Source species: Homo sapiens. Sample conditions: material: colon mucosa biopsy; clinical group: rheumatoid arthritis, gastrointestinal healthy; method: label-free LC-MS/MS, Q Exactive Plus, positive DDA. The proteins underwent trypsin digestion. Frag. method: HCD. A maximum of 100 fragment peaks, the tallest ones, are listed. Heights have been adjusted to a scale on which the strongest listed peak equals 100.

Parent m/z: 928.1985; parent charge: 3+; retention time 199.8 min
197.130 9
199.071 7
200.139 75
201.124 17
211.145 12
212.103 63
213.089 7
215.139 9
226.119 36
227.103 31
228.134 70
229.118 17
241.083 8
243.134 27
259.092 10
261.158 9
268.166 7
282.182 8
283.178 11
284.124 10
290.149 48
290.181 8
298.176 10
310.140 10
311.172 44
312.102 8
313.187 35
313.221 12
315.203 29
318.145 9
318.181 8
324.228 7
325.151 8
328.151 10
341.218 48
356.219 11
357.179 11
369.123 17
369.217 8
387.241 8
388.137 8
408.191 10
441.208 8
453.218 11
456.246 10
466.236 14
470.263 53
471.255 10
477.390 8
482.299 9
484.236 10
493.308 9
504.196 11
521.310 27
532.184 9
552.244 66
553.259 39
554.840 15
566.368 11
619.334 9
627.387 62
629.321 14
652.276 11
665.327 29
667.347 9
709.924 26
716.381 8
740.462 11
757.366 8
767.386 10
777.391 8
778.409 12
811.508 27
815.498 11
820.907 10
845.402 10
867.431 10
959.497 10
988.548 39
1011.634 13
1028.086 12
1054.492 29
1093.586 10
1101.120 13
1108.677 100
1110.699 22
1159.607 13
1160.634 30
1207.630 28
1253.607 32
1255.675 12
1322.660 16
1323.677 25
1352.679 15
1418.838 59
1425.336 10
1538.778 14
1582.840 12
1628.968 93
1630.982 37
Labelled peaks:
a2 200.139
y2-NH3 201.124
b2 228.134
internal-ALP 282.182
internal-GPE 284.124
y3-NH3 298.176
internal-PET-H2O 310.140
internal-PNV 311.172
internal-PSK 313.187
a3 313.221
y3 315.203
internal-PET 328.151
b3 341.218
internal-LLE 356.219
b4 470.263
internal-PSIAL 482.299
internal-PLPNV 521.310
y11²⁺ 554.840
y6 627.387
y14²⁺ 709.924
y7 740.462
y8 811.508
y10 1011.634
y20²⁺ 1028.086
y11 1108.677
y14 1418.838
y16 1628.968
Call: NLLEISGPETVPLPNVPSIALPSKPAK as its M+1 isotope [90%]
Matched intensity: 44%
Species: Homo sapiens
Measured neutral mass: 2781.574 Da (M+1 peak)